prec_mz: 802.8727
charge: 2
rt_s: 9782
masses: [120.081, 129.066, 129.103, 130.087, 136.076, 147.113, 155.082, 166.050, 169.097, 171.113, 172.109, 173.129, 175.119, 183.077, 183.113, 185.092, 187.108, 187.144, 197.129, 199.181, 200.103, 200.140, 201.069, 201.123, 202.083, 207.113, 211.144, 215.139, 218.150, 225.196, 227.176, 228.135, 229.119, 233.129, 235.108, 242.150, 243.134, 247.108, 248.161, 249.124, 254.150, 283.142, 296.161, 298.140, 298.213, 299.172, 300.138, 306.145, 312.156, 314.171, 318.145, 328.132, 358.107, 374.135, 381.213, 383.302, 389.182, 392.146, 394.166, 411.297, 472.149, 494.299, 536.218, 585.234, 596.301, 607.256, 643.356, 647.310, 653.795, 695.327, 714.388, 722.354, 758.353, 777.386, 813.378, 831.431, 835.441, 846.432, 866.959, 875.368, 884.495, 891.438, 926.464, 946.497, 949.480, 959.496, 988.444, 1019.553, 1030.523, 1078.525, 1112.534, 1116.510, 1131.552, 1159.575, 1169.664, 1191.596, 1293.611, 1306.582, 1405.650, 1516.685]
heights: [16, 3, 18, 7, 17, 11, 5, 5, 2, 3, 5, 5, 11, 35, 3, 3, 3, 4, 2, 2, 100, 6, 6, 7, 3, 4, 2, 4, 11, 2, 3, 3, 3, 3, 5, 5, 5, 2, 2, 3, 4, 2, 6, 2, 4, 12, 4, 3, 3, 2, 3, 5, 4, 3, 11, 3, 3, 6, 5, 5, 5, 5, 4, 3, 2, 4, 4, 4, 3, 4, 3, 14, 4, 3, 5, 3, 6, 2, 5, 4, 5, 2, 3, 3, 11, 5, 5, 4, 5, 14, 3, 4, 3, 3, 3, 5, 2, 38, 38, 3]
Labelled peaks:
y1-H2O	129.103
y1-NH3	130.087
Imm-Y	136.076
y1	147.113
a2	172.109
b2-NH3	183.077
b2	200.103
y2-H2O	200.140
y2-NH3	201.123
internal YA-CO	207.113
y2	218.150
internal QV	228.135
internal YA	235.108
b3	299.172
internal VC(+125.05)-CO	300.138
internal VC(+125.05)	328.132
internal C(+125.05)E	358.107
y3	381.213
internal C(+125.05)EN	472.149
y4	494.299
internal QVC(+125.05)E	585.234
y9 2+	653.795
y5	722.354
y11-H2O 2+	758.353
y6	835.441
y7	949.480
y8	1078.525
y9	1306.582
y10	1405.650
y11-NH3	1516.685
Candidates, best first:
- AQVC(+125.05)ENIC(+125.05)LYAK	99%
Modified residues: N-ethylmaleimide on C4 and N-ethylmaleimide on C8
Monoisotopic mass: 1603.7375 Da
Error: -4.1 ppm
Explained intensity: 60%
Bond coverage: 10 of 11
Protein: Exportin-2 (Cse1, Q9XZU1)
Position in protein: 272-283
Measured neutral mass: 1603.731 Da
Order taken from the database: A1-Q2

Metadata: Source organism: Drosophila melanogaster. Sample conditions: strain: S2R+; material: cells; genotype: control knockdown (lacZ dsRNA). Protein cleavage by trypsin. Fragment spectra were generated by HCD and measured on Q Exactive Plus.